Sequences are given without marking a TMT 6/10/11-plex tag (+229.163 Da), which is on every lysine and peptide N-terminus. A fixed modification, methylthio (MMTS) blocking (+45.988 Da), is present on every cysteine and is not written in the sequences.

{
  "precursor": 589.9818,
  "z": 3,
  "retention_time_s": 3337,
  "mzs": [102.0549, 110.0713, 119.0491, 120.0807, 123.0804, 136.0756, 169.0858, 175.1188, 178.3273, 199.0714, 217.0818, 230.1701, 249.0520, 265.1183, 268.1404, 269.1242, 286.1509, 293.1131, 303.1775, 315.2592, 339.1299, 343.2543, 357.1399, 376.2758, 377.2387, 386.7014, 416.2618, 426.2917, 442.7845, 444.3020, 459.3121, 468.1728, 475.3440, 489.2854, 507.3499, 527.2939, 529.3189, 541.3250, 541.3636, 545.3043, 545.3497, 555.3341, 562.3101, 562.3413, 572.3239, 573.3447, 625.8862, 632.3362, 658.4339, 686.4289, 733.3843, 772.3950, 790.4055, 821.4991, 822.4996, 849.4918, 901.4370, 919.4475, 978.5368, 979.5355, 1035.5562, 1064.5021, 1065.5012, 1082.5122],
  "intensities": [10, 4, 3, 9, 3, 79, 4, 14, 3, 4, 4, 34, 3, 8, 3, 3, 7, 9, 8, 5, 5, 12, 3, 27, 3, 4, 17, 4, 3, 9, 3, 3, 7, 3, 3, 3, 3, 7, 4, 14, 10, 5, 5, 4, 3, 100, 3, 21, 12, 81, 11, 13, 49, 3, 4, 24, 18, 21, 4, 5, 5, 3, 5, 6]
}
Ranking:
* ITEIYEGTSEIQR (0.99)
Theoretical neutral mass: 1766.9253 Da; Precursor mass error: -1.0 ppm; Bonds covered: 12 of 12; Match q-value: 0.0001; Observed mass: 1766.924 Da
Ions assigned:
- y1, 175.12
- y2, 303.18
- y3, 416.26
- y4, 545.30
- y5, 632.34
- y6, 733.38
- y7, 790.41
- y8, 919.45
- y9, 1082.51
- b1, 343.25
- b2, 444.30
- b3, 573.34
- b4, 686.43
- b5, 849.49
- b6, 978.54
- b7, 1035.56
- y2-NH3, 286.15
- y4-H2O, 527.29
- y7-H2O, 772.40
- y7-H2O 2+, 386.70
- y8-H2O, 901.44
- y9-H2O, 1064.50
- b2-H2O, 426.29
- b3-H2O, 555.33
- a1, 315.26
- a3, 545.35
- a4, 658.43
- a5, 821.50
- int(SE-H2O), 199.07
- int(SE), 217.08
- int(YE-CO), 265.12
- int(YE), 293.11
- imm. E, 102.05
- imm. Y, 136.08
- tag ion, 230.17

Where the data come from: Sample from Mus musculus. Conditions of this sample: strain: C57BL/6J; material: quadriceps muscle; extract: TiO2 phosphopeptide enrichment (acetyl-lysine flow-through); sex: male; mixed groups: young, aged, aged + Corylin, pooled reference. The proteins had been digested by trypsin. Note that the instrument was Orbitrap Fusion Lumos.